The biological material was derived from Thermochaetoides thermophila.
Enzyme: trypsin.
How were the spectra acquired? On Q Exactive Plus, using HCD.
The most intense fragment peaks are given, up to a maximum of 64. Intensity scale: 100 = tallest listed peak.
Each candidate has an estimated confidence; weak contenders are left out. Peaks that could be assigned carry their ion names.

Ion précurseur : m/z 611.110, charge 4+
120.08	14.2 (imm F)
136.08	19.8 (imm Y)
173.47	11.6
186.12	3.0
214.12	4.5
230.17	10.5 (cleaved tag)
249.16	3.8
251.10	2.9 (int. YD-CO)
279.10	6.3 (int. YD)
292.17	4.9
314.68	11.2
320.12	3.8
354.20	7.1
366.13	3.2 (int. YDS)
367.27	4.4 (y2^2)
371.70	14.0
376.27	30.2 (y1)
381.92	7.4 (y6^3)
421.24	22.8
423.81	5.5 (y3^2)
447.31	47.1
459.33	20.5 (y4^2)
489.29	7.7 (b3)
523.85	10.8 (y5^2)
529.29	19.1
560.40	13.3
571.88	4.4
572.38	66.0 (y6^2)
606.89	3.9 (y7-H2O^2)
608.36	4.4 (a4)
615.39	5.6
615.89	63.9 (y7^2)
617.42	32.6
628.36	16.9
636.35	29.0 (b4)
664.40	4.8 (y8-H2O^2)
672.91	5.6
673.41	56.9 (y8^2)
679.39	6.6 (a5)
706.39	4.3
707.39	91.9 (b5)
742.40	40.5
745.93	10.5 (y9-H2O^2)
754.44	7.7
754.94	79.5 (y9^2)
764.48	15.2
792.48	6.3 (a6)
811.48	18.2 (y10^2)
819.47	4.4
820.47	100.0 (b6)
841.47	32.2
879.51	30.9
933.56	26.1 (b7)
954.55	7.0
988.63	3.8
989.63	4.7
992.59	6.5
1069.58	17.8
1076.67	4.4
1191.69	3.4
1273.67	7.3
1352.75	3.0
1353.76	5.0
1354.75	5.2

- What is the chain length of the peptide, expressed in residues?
  16 residues.

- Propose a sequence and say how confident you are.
  #1 (+229.16)-TTGFALIYDSPEALK(+229.16)K(+229.16) [high]
Likely interfering peptide: (+229.16)-GNQVNVIDFGLAK(+229.16) (3+), giving 447.31 y2; 529.29 b3; 560.40 y3; 617.42 y4; 628.36 b4; 742.40 b5; 764.48 y5; 841.47 b6; 879.51 y6; 954.55 b7; 992.59 y7; 1069.58 b8; 1273.67 b10